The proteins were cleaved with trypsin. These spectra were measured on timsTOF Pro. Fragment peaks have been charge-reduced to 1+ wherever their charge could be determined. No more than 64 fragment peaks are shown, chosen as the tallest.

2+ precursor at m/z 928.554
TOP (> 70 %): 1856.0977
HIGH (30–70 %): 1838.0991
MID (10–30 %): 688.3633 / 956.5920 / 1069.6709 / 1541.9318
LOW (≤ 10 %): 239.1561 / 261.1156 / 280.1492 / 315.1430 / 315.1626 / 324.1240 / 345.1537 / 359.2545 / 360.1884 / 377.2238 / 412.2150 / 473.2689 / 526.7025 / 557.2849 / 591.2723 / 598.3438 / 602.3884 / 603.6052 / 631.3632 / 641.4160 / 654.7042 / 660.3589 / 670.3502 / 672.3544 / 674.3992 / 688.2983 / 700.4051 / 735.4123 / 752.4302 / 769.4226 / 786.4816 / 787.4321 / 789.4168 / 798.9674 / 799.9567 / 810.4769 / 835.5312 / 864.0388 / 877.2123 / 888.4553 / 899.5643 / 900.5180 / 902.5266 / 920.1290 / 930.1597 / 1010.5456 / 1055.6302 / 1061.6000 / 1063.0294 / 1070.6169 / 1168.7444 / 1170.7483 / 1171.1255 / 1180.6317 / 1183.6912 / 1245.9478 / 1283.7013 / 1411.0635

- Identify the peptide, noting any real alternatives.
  {"EGKPYLVLGLLWQVIK": "99%"}

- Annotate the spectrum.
  786.4816: y_6 | 899.5643: y_7 | 956.5920: y_8 | 1069.6709: y_9 | 1168.7444: y_10 | 641.4160: y_11++ | 1541.9318: y_13 | 835.5312: y_14++ | 864.0388: y_15++ | 315.1626: b_3 | 412.2150: b_4 | 688.3633: b_6 | 787.4321: b_7 | 900.5180: b_8 | 1070.6169: b_10 | 1183.6912: b_11 | 798.9674: b_14++ | 670.3502: b_6-H2O | 769.4226: b_7-H2O | 1856.0977: precursor

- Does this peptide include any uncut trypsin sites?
  None were missed.